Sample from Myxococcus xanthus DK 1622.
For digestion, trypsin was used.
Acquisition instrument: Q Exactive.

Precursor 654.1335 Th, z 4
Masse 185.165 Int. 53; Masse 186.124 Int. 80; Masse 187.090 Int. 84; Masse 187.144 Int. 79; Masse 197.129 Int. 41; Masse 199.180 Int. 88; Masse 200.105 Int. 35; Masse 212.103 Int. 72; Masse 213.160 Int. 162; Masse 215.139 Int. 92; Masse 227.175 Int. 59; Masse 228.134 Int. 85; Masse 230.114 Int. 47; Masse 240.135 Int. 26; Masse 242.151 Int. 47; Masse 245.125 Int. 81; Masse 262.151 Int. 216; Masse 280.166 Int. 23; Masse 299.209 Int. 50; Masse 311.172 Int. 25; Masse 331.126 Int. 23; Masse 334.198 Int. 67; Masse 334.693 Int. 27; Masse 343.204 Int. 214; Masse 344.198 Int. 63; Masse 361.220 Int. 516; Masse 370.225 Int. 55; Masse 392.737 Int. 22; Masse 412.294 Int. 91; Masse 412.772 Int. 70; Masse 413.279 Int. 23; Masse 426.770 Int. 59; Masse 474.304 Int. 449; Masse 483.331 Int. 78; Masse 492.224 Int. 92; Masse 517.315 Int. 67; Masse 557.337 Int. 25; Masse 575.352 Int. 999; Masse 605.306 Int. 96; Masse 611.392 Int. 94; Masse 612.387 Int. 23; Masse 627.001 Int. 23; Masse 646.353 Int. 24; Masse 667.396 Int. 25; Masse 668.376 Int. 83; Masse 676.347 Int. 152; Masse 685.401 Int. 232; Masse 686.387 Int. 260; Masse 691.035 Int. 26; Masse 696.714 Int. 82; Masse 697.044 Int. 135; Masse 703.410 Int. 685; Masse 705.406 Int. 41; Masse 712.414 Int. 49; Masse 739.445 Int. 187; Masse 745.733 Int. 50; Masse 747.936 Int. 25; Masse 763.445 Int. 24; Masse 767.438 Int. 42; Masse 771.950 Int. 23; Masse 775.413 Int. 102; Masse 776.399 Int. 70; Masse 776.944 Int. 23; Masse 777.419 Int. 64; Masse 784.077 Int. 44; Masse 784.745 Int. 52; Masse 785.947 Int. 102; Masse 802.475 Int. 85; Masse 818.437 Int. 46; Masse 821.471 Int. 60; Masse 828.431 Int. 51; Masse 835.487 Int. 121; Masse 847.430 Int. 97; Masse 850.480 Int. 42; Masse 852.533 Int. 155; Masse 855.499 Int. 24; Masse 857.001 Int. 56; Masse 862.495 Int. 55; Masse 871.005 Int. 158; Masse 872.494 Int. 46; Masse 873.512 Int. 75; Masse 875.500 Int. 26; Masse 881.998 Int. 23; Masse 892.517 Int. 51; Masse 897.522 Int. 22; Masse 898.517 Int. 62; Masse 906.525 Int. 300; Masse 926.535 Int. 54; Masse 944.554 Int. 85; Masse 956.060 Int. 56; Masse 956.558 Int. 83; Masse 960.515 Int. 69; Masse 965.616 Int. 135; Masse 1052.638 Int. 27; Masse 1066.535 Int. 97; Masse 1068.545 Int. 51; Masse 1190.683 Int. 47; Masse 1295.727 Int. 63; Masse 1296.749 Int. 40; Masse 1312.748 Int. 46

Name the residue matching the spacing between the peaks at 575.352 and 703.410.
Observed 128.058, residue mass 128.059, matched to glutamine (Q).

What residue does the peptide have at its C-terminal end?
Arginine, symbol R.

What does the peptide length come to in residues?
It has 24 residues.

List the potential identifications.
{"IGKLAQQLLSNEKFVAAVQTLVSR": "99%"}

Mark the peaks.
- y2, 262.15
- y3, 361.22
- y4, 474.30
- y5, 575.35
- y6, 703.41
- y7, 802.48
- y8, 873.51
- y9, 944.55
- y11, 1190.68
- y18^3, 668.38
- b3, 299.21
- b4, 412.29
- b5, 483.33
- b6, 611.39
- b7, 739.45
- b7^2, 370.23
- b8, 852.53
- b8^2, 426.77
- b9, 965.62
- b10, 1052.64
- b12, 1295.73
- b13^2, 712.41
- b14^2, 785.95
- b15^2, 835.49
- b16^2, 871.01
- b17^2, 906.53
- b18^2, 956.06
- y2-NH3, 245.13
- y3-NH3, 344.20
- y6-H2O, 685.40
- y6-NH3, 686.39
- y7-H2O^2, 392.74
- y8-H2O, 855.50
- y9-H2O, 926.54
- y16-H2O^2, 872.49
- b14-H2O^2, 776.94
- b16-NH3^2, 862.50
- b17-H2O^2, 897.52
- int. LV-CO, 185.17
- int. GK, 186.12
- int. TL-CO, 187.14
- int. TL-H2O, 197.13
- int. LL-CO, 199.18
- int. AQ, 200.11
- int. QT-H2O, 212.10
- int. LV, 213.16
- int. TL, 215.14
- int. LL, 227.18
- int. VQ, 228.13
- int. QT, 230.11
- int. QL, 242.15
- int. SNE, 331.13
- b18^2+i, 956.56

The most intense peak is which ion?
That peak, m/z 575.352, is y5: the last 5 residues (TLVSR), charge 1+.

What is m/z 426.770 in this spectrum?
The peak at m/z 426.770 is b8^2: the first 8 residues (IGKLAQQL), charge 2+.

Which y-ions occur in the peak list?
y2, y3, y4, y5, y6, y7, y8, y9, y11 and y18.

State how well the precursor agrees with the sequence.
The deviation from the calculated m/z of 654.1326 is +1.3 ppm.